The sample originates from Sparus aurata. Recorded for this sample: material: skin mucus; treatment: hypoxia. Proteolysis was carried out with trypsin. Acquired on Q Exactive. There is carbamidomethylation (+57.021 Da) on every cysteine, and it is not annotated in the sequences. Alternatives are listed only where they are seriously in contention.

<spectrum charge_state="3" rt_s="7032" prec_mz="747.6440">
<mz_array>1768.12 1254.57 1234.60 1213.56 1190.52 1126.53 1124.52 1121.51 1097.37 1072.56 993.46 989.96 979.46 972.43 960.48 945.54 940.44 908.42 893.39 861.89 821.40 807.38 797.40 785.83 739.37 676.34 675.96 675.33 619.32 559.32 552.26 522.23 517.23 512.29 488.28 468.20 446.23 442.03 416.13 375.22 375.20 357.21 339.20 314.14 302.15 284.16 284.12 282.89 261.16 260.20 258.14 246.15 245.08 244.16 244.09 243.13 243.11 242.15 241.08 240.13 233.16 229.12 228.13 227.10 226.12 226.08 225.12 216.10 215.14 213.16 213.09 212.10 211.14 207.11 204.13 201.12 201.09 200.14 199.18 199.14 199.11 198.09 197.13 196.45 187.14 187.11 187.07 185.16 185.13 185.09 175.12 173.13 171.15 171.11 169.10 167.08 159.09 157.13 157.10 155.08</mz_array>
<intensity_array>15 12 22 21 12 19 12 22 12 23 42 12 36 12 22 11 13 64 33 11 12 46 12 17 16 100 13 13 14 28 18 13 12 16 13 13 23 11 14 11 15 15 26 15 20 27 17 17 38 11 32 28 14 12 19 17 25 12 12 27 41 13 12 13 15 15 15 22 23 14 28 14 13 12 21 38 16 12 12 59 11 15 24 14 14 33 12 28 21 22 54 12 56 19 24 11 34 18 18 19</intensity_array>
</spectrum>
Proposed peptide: NQASCGSCYSFATMGMLEAR (99%)
Modifications: only the fixed ones; Monoisotopic mass: 2239.9119 Da; Precursor error: -0.8 ppm; Share of listed intensity explained: 24%; Backbone bonds with an ion: 13 of 19; Protein match: Dipeptidyl peptidase 1 (CTSC, A0A671UTY8); Residues: 246-265; Taxon: Sparus aurata; Neutral mass: 2239.910 Da
Fragment matches:
mz,ion
175.12,y1
246.15,y2
375.20,y3
488.28,y4
619.32,y5
676.34,y6
807.38,y7
908.42,y8
979.46,y9
1126.53,y10
1213.56,y11
243.11,b2
314.14,b3
226.08,b2-NH3
1097.37,b10-H2O
302.15,internal GML